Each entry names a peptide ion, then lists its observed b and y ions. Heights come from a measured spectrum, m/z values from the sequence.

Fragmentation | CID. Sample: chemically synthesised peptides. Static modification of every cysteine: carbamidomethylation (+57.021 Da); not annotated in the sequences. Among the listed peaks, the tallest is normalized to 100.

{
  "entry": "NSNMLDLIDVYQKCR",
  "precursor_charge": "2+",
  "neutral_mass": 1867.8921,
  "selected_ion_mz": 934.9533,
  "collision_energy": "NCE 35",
  "m_z": [316.125, 335.150, 447.166, 463.245, 484.735, 560.250, 591.303, 597.819, 655.332, 675.277, 711.874, 754.366, 777.394, 788.361, 834.416, 847.897, 853.435, 877.932, 901.445, 968.462, 1016.472, 1081.546, 1115.540, 1194.630, 1278.604, 1309.657, 1406.662, 1422.741, 1534.757, 1553.781, 1694.788],
  "ab": [5, 6, 12, 10, 2, 6, 17, 3, 4, 12, 9, 59, 12, 12, 27, 1, 71, 14, 10, 100, 11, 55, 7, 67, 3, 63, 2, 26, 1, 6, 3],
  "ion": ["b3", "y2", "b4", "y3", "y7++", "b5", "y4", "y9++", "y10++", "b6", "y11++", "y5", "y12++", "b7", "y13++", "b14++", "y6", "y14++", "b8", "y7", "b9", "y8", "b10", "y9", "b11", "y10", "b12", "y11", "b13", "y12", "b14"]
}

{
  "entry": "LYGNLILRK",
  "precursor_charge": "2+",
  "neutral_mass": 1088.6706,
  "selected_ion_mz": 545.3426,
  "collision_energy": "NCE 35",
  "m_z": [277.155, 303.214, 321.737, 334.176, 378.758, 407.269, 416.298, 448.219, 472.290, 488.801, 529.382, 561.303, 642.466, 674.387, 756.509, 787.471, 813.531, 943.572, 976.594],
  "ab": [17, 13, 2, 5, 6, 62, 26, 11, 7, 75, 45, 10, 25, 4, 14, 4, 100, 21, 7],
  "ion": ["b2", "y2", "y5++", "b3", "y6++", "y7++", "y3", "b4", "b8++", "y8++", "y4", "b5", "y5", "b6", "y6", "b7", "y7", "b8", "y8"]
}

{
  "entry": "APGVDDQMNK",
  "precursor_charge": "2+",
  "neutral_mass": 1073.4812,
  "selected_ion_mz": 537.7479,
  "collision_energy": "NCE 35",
  "m_z": [169.097, 226.119, 261.156, 325.187, 375.658, 392.196, 440.214, 453.703, 502.229, 520.255, 555.241, 635.282, 683.299, 750.309, 814.340, 849.377, 906.399, 928.383],
  "ab": [4, 7, 4, 9, 2, 3, 7, 4, 100, 23, 6, 12, 2, 38, 4, 6, 33, 5],
  "ion": ["b2", "b3", "y2", "b4", "y6++", "y3", "b5", "y8++", "y9++", "y4", "b6", "y5", "b7", "y6", "b8", "y7", "y8", "b9"]
}

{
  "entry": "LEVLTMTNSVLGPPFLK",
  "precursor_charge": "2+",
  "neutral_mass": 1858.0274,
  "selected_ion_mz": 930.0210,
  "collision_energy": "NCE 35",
  "m_z": [342.202, 407.265, 455.286, 504.318, 556.334, 586.837, 601.371, 652.358, 658.392, 687.375, 702.881, 759.423, 771.476, 788.422, 808.958, 870.545, 873.479, 902.465, 957.577, 989.497, 1071.620, 1088.566, 1172.667, 1201.650, 1258.671, 1303.708, 1404.755, 1452.777, 1517.840, 1599.845, 1616.908, 1712.929],
  "ab": [5, 2, 6, 3, 7, 2, 83, 2, 100, 7, 3, 6, 54, 4, 4, 10, 10, 30, 14, 5, 33, 13, 25, 27, 34, 11, 12, 1, 3, 9, 2, 7],
  "ion": ["b3", "y3", "b4", "y4", "b5", "y11++", "y5", "y12++", "y6", "b6", "y13++", "y14++", "y7", "b7", "y15++", "y8", "y16++", "b8", "y9", "b9", "y10", "b10", "y11", "b11", "b12", "y12", "y13", "b14", "y14", "b15", "y15", "b16"]
}

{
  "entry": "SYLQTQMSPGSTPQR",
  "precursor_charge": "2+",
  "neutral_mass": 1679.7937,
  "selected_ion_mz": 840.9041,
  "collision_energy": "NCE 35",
  "m_z": [364.187, 400.230, 492.245, 501.278, 588.310, 593.293, 645.331, 659.314, 715.856, 721.352, 742.384, 797.388, 829.416, 852.392, 939.424, 960.457, 1088.515, 1093.498, 1180.530, 1189.563, 1281.578, 1317.622, 1506.689],
  "ab": [3, 24, 3, 16, 4, 5, 4, 6, 20, 11, 100, 1, 48, 9, 34, 36, 16, 3, 11, 20, 20, 3, 3],
  "ion": ["b3", "y3", "b4", "y4", "y5", "b5", "y6", "y12++", "y13++", "b6", "y7", "y14++", "y8", "b7", "b8", "y9", "y10", "b10", "b11", "y11", "b12", "y12", "b14"]
}

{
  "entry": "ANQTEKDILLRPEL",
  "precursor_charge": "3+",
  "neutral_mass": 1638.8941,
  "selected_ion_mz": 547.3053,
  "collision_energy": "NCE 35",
  "m_z": [186.087, 261.145, 314.146, 358.197, 370.737, 394.183, 415.194, 427.279, 450.725, 484.792, 507.267, 514.298, 563.809, 613.361, 627.382, 641.859, 663.885, 672.331, 690.386, 727.914, 740.466, 754.907, 784.936, 787.358, 853.551, 900.442, 1013.526],
  "ab": [1, 2, 5, 24, 21, 8, 4, 6, 31, 7, 44, 39, 12, 3, 88, 46, 15, 15, 4, 16, 44, 100, 3, 12, 3, 21, 5],
  "ion": ["b2", "y2", "b3", "y3", "y6++", "b7++", "b4", "y7++", "b8++", "y8++", "b9++", "y4", "b10++", "y10++", "y5", "b11++", "y11++", "b6", "b12++", "y12++", "y6", "b13++", "y13++", "b7", "y7", "b8", "b9"]
}